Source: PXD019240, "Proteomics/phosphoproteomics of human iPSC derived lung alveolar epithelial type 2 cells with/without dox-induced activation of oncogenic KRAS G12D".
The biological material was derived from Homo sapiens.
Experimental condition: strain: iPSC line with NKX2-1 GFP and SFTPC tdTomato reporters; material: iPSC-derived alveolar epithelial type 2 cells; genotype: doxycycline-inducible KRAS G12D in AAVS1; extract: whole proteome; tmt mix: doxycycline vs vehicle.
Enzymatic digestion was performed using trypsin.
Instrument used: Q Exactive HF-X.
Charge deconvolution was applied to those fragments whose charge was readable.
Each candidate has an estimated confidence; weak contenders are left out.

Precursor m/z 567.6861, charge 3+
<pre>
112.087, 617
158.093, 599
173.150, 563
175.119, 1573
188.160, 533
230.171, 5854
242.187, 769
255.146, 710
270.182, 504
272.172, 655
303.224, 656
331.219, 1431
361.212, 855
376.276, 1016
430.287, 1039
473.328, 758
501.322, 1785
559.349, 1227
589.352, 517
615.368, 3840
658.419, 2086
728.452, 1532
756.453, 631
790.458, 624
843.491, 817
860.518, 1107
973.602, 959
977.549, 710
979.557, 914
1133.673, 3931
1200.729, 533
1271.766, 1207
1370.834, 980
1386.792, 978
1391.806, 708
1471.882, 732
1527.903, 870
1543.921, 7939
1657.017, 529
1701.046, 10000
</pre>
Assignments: 175.119 y1+ +R | 272.172 y2+ +P | 860.518 y6+ | 973.602 y7+ +L | 1200.729 y9+ +NL | 1271.766 y10+ +A | 1370.834 y11+ +V | 331.219 b1+ +(tmt)-T | 430.287 b2+ +V | 501.322 b3+ +A | 615.368 b4+ +N | 728.452 b5+ +L | 158.093 y1-NH3+ | 255.146 y2-NH3+ | 756.453 y5-NH3+ | 843.491 y6-NH3+ | 303.224 a1+ | 473.328 a3+ | 1701.046 prec+ | 589.352 int(SGK(tmt)S) | 112.087 imm R-NH3 | 230.171 tag ion
Suggested sequence: (tmt)-TVANLLSGK(tmt)SPR
ID confidence: high
Elemental formula: C69[13C]8H135N19[15N]2O21
Intensity explained: 60%
Cleavages seen: 8 of 11
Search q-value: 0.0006
Protein match: Treacle protein (TCOF1, Q13428)
Protein positions: 147-158
Organism: Homo sapiens
Precursor neutral mass: 1700.036 Da
Stretches of unproven order: S7-S10